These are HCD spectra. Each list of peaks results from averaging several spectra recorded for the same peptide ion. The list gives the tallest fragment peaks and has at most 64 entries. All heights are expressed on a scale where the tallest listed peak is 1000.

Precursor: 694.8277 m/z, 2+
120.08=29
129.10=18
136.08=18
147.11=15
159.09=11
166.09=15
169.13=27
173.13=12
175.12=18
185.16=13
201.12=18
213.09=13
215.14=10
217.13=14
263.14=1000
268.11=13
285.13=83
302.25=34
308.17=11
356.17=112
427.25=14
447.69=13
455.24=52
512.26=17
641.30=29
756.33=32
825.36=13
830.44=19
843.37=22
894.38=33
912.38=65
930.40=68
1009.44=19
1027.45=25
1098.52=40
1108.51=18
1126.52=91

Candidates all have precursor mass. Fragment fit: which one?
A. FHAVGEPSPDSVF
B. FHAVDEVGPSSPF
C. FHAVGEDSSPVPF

Result: C, FHAVGEDSSPVPF.

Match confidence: almost certain
Assignments:
263.14,y2+
356.17,b3+
1126.52,b11+
285.13,b2+
930.40,b9+
912.38,b9-H2O+
455.24,b4+
1098.52,a11+
756.33,b7+
120.08,immonium F
641.30,b6+
1027.45,b10+
843.37,b8+
1009.44,b10-H2O+
1108.51,b11-H2O+
512.26,b5+
166.09,y1+
427.25,a4+
825.36,b8-H2O+
308.17,internal-HAV